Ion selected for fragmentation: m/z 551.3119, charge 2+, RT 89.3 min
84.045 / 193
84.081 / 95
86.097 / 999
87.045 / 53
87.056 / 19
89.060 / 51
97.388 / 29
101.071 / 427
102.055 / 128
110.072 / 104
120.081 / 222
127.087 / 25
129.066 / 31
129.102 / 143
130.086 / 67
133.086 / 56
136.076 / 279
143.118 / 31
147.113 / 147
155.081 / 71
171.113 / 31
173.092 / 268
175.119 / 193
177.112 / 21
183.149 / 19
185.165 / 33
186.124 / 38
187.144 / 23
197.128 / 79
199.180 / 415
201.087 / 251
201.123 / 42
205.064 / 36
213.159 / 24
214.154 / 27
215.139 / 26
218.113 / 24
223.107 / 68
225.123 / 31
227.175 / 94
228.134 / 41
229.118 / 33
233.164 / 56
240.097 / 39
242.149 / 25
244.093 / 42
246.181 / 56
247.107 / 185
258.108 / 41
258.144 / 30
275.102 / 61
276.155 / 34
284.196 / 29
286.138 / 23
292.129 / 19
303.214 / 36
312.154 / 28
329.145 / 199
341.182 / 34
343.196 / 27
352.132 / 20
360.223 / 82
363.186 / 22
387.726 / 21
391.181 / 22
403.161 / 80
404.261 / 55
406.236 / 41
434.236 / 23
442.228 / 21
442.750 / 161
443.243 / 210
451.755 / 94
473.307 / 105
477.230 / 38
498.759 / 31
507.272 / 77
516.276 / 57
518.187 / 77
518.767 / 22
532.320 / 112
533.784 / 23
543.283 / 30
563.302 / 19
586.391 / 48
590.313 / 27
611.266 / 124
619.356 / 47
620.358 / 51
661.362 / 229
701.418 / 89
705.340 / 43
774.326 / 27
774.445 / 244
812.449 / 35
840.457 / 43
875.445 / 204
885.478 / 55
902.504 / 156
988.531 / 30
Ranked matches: {"IIGIDINSEK": 0.99}
PTMs: none
Elemental formula: C48H84N12O17
Share of listed intensity explained: 31%
Cleavages seen: 9 of 9
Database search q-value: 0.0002
Precursor neutral mass: 1100.609 Da
Annotated peaks:
86.097  imm. L/I
199.180  a2
875.445  y8
84.045  imm. E-H2O
147.113  y1
129.102  y1-H2O
102.055  imm. E
84.081  imm. K-NH3
227.175  b2
130.086  y1-NH3
705.340  y6
477.230  y4
276.155  y2
258.144  y2-H2O
988.531  y9
284.196  b3
590.313  y5
286.138  int. GID
363.186  y3
87.056  imm. N

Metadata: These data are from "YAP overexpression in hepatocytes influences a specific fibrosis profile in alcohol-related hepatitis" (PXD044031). organism=Homo sapiens. Sample details: material: liver tissue; extract: insoluble fraction (RIPA pellet re-extraction). Digest: trypsin. MS2 spectra: HCD, acquired on Q Exactive Plus.